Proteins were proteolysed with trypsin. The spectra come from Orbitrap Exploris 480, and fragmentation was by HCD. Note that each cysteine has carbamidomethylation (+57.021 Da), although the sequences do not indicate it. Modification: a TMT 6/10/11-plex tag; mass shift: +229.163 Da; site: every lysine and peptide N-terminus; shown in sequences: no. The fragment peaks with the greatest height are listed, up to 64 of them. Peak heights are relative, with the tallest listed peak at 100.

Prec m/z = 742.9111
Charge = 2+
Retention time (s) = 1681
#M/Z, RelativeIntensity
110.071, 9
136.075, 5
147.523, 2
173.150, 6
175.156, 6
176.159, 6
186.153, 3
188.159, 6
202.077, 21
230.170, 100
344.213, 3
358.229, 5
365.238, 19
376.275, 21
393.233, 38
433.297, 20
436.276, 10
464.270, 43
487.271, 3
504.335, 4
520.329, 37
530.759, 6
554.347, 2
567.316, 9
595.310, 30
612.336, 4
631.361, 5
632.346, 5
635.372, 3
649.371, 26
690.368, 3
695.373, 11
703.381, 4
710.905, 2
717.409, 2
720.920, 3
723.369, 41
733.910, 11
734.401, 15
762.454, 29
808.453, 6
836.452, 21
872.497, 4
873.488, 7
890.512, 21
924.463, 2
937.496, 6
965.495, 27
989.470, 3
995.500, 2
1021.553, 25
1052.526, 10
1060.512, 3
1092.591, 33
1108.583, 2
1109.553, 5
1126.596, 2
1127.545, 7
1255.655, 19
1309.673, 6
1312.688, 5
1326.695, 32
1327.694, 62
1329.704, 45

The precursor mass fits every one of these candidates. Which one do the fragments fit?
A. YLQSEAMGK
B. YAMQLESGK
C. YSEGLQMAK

Answer: B

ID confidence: confident
Interpreted peaks: y1 = 376.275; y2 = 433.297; y3 = 520.329; y4 = 649.371; y5 = 762.454; y6 = 890.512; y7 = 1021.553; y8 = 1092.591; b1 = 393.233; b2 = 464.270; b3 = 595.310; b4 = 723.369; b5 = 836.452; b6 = 965.495; b7 = 1052.526; b8 = 1109.553; y4-H2O = 631.361; y4-NH3 = 632.346; y6-H2O = 872.497; y6-NH3 = 873.488; a1 = 365.238; a2 = 436.276; a3 = 567.316; a4 = 695.373; a5 = 808.453; a6 = 937.496; precursor-H2O^2 = 733.910; precursor-NH3^2 = 734.401; Y immonium = 136.075; whole tag = 230.170